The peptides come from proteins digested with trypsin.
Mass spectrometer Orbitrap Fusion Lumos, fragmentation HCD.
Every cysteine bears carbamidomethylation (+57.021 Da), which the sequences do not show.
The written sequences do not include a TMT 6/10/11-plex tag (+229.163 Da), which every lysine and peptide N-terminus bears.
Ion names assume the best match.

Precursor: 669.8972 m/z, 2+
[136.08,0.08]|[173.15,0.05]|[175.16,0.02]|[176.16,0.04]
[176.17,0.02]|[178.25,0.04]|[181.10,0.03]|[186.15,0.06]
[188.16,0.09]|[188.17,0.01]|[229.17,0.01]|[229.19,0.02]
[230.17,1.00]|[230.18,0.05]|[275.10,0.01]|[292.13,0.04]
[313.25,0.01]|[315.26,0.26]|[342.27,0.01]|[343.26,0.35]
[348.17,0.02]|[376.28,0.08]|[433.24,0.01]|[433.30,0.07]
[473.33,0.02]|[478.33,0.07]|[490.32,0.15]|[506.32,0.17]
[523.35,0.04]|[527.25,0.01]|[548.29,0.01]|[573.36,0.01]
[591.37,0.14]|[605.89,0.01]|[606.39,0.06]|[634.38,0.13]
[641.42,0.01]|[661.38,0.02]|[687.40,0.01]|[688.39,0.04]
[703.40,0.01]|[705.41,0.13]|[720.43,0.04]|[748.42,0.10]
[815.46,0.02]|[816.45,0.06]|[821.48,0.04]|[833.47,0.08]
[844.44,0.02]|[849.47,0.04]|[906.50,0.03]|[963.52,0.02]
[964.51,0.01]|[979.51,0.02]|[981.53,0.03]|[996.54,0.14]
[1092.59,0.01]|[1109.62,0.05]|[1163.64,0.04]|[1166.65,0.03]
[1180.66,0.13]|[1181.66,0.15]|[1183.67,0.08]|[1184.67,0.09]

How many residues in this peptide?
8 residues in total.

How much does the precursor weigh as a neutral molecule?
Result 1337.780 Da; calc: (m/z − 1.00728) × 2.

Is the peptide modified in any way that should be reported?
Modifications to report: none.

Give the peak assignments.
376.28 [y1 +K]; 433.30 [y2 +G]; 490.32 [y3 +G]; 591.37 [y4 +T]; 705.41 [y5 +N]; 833.47 [y6 +Q]; 996.54 [y7 +Y]; 343.26 [b1 +L]; 506.32 [b2 +Y]; 634.38 [b3 +Q]; 748.42 [b4 +N]; 849.47 [b5 +T]; 906.50 [b6 +G]; 963.52 [b7 +G]; 573.36 [y4-H2O]; 687.40 [y5-H2O]; 688.39 [y5-NH3]; 815.46 [y6-H2O]; 816.45 [y6-NH3]; 979.51 [y7-NH3]; 315.26 [a1]; 478.33 [a2]; 606.39 [a3]; 720.43 [a4]; 821.48 [a5]; 661.38 [precursor-NH3²⁺]; 292.13 [int. YQ]; 136.08 [Imm-Y]; 230.17 [tag ion]

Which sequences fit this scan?
LYQNTGGK 99%

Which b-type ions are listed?
b1, b2, b3, b4, b5, b6 and b7.

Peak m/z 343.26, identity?
It is b1 at m/z 343.26: the first residue (L), charge 1+.

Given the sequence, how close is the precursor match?
The computed m/z is 669.8927; the error is therefore +6.7 ppm.